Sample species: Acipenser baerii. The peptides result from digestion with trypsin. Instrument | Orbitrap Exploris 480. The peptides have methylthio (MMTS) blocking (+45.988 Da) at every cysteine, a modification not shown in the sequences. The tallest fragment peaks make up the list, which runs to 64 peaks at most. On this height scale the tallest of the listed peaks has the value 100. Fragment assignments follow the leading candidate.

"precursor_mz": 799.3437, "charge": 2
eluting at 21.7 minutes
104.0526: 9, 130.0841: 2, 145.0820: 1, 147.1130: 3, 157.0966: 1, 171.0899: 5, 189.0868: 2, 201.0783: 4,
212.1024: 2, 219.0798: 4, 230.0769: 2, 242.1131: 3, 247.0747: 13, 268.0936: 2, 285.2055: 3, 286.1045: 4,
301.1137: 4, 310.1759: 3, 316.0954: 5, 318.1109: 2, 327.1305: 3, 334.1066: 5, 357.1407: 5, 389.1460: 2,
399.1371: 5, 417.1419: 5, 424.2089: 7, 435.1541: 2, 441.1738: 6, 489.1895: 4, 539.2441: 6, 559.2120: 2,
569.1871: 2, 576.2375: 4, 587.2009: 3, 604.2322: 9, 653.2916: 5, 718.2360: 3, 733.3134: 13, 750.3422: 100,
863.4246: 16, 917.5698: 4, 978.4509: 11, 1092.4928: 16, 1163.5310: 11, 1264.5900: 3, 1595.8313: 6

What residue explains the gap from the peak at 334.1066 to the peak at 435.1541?
The two peaks differ by 101.0475; this matches threonine (T), residue mass 101.0477.

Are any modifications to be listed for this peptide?
Nope.

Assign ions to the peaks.
immonium M at 104.0526, y(1)-NH3 at 130.0841, y(1) at 147.1130, internal ST at 189.0868, internal PN at 212.1024, a(2) at 219.0798, internal ND at 230.0769, b(2) at 247.0747, internal AND at 301.1137, y(2) at 310.1759, b(3)-H2O at 316.0954, internal PND at 327.1305, b(3) at 334.1066, b(4)-H2O at 417.1419, b(4) at 435.1541, internal PNDN at 441.1738, y(4) at 539.2441, internal PNDNY at 604.2322, y(5) at 653.2916, b(7)-NH3 at 718.2360, y(6)-NH3 at 733.3134, y(6) at 750.3422, y(7) at 863.4246, y(8) at 978.4509, y(9) at 1092.4928, y(10) at 1163.5310, y(11) at 1264.5900

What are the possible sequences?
{"MDSTANDIPNDNYK": "near certain"}

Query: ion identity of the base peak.
The identity of the m/z 750.3422 peak is y(6): the last 6 residues (PNDNYK), charge 1+.

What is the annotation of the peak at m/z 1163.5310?
m/z 1163.5310 = y(10); the last 10 residues (ANDIPNDNYK), charge 1+.

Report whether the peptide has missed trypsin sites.
None.